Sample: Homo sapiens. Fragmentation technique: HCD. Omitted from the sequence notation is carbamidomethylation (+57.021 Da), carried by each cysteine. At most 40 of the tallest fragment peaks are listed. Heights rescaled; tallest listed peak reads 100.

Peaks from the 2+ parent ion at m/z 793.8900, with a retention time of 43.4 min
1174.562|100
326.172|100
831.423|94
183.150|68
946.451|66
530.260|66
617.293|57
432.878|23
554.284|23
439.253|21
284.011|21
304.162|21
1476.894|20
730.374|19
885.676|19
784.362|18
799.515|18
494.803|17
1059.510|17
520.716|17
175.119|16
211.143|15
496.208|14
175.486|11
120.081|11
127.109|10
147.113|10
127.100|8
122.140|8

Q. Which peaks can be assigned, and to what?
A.
ion	m/z
y1 +R	175.119
y2 +E	304.162
y4 +PE	530.260
y5 +S	617.293
y6 +L	730.374
y7 +T	831.423
y8 +D	946.451
y10 +DL	1174.562
PI-CO internal	183.150
PI internal	211.143
PID internal	326.172
PIDL internal	439.253
PIDLD internal	554.284

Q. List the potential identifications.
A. AMPIDLDTLSPEER
How sure: almost certain
Other contenders: n/a